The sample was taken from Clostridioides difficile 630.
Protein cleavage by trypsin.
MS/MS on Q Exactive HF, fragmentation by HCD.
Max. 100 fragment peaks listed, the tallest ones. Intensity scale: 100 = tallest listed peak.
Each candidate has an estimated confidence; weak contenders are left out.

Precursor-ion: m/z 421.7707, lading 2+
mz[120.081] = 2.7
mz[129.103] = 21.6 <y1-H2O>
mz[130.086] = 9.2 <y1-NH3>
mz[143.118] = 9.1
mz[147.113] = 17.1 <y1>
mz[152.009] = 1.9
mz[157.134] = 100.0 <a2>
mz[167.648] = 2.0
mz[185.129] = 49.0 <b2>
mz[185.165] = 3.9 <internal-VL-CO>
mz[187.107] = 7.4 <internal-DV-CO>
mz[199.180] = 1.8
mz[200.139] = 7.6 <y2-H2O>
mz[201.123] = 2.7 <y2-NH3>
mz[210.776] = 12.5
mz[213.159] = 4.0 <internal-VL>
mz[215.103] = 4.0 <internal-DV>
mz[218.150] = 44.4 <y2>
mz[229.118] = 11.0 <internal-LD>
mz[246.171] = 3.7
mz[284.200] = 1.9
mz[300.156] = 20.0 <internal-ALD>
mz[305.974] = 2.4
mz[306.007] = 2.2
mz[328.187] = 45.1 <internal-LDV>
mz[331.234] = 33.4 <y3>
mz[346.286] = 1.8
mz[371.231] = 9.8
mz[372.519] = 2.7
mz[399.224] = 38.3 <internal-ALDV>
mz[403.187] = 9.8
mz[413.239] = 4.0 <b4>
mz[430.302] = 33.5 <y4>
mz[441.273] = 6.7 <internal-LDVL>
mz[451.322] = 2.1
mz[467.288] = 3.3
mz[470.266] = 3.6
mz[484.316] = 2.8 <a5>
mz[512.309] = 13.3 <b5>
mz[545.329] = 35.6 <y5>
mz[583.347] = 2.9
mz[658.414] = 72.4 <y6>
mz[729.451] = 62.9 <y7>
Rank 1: LALDVLAK (confidence 99%)
Calculated mass: 841.5273 Da | Precursor error: -0.5 ppm | Backbone bonds with an ion: 7 of 7 | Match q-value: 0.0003 | Species: Clostridioides difficile | Observed mass: 841.527 Da